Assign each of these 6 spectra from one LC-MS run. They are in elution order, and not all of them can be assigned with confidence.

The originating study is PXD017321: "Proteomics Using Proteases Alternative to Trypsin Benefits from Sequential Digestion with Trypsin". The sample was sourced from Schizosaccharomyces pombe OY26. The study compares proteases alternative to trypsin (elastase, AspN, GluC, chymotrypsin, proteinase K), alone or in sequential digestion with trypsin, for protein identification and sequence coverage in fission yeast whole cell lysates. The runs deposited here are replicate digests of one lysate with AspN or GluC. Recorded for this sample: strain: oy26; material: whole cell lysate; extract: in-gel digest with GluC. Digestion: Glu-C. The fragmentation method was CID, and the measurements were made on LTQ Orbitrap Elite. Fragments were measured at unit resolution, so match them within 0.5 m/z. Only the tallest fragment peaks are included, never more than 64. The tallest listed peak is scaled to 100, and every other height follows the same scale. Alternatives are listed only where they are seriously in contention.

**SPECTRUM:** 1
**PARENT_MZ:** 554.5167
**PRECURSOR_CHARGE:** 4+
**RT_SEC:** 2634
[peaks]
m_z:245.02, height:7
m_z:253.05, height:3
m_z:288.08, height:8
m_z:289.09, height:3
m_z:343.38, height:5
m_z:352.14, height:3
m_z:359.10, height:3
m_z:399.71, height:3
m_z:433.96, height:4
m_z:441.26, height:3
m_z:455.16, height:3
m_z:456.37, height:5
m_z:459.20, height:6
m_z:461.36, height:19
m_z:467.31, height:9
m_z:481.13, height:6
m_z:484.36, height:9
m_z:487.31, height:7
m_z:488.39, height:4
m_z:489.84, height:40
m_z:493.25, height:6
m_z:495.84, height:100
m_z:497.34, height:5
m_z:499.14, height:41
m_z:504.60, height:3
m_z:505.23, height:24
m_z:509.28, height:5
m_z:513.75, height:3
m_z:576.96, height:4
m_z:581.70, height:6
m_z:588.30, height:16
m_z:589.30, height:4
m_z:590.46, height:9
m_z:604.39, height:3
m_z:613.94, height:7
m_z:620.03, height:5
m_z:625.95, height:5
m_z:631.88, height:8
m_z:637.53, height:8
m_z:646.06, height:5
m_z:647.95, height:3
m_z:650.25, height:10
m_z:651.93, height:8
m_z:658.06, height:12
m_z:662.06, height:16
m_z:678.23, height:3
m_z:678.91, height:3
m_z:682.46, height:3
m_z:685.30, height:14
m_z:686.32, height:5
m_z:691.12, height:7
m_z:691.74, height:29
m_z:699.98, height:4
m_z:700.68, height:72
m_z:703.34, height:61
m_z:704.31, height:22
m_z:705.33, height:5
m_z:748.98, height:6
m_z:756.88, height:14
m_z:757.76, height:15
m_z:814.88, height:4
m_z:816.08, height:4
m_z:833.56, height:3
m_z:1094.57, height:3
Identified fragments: none
Match: no reliable match
Observed mass: 2214.038 Da

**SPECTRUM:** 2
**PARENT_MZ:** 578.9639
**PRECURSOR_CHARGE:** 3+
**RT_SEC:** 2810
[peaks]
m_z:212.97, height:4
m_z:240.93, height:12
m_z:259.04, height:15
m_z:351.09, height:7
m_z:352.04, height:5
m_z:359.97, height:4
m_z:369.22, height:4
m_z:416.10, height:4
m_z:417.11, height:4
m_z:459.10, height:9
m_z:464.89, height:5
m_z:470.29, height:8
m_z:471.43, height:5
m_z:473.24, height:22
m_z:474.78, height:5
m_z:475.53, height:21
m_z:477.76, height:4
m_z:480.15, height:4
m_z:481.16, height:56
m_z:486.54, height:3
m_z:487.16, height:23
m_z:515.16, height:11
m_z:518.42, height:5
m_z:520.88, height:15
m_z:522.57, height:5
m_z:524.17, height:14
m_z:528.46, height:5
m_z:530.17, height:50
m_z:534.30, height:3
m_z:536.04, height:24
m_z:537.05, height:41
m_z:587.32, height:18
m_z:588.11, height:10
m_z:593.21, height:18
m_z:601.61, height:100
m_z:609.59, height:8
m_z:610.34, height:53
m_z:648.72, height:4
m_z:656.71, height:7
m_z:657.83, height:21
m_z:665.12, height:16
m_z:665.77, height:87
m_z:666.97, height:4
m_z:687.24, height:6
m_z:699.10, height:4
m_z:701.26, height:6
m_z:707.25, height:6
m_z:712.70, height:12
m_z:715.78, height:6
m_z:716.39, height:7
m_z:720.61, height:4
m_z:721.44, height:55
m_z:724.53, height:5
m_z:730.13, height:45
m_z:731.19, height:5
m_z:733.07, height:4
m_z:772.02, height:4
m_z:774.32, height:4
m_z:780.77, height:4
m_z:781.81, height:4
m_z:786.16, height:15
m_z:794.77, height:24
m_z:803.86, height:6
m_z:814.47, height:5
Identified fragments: none
Match: not identified
Observed mass: 1733.870 Da

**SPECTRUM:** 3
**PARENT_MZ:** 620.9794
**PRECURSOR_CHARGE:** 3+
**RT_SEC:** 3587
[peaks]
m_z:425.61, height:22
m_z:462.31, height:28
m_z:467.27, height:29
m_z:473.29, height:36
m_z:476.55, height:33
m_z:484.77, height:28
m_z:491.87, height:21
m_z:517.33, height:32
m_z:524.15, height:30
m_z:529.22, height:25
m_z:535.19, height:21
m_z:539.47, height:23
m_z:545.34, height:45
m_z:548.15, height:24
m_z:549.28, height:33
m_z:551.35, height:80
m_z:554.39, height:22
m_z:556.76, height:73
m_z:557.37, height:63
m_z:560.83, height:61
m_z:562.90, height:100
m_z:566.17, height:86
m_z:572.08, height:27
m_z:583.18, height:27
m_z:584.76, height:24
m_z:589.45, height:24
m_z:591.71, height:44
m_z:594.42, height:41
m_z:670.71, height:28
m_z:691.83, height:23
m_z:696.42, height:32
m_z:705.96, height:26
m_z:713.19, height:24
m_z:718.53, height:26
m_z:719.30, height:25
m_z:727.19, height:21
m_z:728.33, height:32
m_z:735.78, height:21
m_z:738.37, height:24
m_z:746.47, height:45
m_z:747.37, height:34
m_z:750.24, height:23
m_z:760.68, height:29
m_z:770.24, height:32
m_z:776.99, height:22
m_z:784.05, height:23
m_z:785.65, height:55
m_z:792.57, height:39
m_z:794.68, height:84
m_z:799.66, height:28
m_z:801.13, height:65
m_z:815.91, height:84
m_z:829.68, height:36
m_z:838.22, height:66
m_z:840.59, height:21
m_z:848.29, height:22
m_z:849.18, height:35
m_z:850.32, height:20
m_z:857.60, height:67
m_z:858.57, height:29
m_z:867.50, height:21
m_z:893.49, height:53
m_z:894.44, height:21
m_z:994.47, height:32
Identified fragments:
566.17 → y9^2+
794.68 → y13^2+
857.60 → b14^2+
838.22 → y14^2+
801.13 → b13^2+
893.49 → y7
746.47 → y6
994.47 → y8
484.77 → b8^2+
867.50 → b7
894.44 → y7 isotope
Match: WSTKLNHTFNKDQIE, confident
Calculated monoisotopic mass: 1859.9166 Da | Matched intensity: 24% | Observed mass: 1859.916 Da

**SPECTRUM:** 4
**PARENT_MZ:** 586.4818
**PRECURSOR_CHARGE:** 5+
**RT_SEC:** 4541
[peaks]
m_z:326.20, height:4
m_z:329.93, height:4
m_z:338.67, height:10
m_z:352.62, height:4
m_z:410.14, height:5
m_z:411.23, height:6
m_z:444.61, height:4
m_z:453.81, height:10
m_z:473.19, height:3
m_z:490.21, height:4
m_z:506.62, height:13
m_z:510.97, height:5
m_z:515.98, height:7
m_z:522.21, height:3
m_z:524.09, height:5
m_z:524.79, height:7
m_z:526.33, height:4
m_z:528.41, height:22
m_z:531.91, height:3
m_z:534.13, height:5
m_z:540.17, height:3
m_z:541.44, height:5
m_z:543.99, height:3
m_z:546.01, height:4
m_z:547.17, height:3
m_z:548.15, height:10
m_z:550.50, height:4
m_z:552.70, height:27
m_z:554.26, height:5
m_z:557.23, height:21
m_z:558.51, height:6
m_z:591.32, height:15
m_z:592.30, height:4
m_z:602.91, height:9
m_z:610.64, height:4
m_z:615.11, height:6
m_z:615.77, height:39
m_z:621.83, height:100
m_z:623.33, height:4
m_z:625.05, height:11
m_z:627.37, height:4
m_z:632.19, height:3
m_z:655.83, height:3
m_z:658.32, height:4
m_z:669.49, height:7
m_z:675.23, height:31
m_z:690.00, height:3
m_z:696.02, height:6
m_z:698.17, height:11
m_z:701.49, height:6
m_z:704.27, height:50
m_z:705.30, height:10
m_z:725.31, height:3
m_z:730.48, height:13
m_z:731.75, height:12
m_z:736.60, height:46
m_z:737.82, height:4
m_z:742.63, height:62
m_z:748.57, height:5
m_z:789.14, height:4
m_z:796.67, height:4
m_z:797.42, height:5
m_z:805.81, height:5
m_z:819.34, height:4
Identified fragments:
621.83 → y17^3+
742.63 → y20^3+
704.27 → b6 or y19^3+
675.23 → y18^3+
591.32 → b5
730.48 → y6
453.81 → b8^2+
602.91 → y16^3+
592.30 → b5 isotope
490.21 → b4
819.34 → b7
Match: ARFDTIDSC(cam)GTGAWHVGNRPDPRTLE, confident
Calculated monoisotopic mass: 2927.3733 Da | Matched intensity: 42% | Observed mass: 2927.373 Da

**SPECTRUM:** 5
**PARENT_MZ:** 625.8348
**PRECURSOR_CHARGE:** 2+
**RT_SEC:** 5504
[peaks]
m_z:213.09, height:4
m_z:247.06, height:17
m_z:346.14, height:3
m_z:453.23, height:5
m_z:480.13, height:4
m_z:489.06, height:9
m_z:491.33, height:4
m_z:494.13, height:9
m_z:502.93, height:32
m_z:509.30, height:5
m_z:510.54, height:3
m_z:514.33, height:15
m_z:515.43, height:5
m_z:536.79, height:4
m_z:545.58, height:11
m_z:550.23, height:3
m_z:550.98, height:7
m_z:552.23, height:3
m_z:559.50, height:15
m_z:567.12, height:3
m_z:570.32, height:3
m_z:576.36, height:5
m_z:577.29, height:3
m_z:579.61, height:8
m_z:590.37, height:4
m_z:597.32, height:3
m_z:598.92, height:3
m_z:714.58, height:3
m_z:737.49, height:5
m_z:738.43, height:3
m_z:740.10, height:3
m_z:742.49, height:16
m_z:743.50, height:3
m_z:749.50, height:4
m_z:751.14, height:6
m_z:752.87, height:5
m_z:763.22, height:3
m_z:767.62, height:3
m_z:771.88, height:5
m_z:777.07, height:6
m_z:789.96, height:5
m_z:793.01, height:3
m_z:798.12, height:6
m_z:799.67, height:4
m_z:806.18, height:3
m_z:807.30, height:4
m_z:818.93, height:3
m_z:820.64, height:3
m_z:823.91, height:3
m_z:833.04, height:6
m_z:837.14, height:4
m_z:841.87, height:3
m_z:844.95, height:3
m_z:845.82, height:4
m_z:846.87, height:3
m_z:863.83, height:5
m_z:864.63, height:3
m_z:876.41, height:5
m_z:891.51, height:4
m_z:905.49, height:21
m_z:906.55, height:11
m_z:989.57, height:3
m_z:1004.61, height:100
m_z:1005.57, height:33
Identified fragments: none
Match: not identified
Observed mass: 1249.655 Da

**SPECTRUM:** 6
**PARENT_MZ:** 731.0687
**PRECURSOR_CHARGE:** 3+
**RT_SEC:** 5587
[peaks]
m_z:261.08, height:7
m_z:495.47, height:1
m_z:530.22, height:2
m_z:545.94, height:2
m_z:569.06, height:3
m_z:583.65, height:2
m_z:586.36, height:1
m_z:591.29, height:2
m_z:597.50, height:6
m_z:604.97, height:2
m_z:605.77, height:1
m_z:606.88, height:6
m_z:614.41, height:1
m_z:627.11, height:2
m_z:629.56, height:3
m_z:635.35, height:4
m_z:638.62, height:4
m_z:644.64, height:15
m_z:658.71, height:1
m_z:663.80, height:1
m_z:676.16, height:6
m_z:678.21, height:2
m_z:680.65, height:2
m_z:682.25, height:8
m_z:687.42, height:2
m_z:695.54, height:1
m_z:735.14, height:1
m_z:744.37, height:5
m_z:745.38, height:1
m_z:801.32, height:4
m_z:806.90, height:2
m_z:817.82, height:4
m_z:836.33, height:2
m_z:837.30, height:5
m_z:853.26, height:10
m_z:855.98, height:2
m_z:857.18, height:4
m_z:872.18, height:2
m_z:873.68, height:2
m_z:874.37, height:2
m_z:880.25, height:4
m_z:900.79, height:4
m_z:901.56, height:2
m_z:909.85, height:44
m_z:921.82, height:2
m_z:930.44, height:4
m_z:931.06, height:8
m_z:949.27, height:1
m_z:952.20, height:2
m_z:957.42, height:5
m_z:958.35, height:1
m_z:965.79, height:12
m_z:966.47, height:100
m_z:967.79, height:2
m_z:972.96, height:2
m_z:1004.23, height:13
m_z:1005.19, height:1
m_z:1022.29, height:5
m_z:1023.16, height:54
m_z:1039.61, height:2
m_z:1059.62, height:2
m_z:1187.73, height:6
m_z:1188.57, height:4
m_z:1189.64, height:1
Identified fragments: none
Match: unknown
Observed mass: 2190.184 Da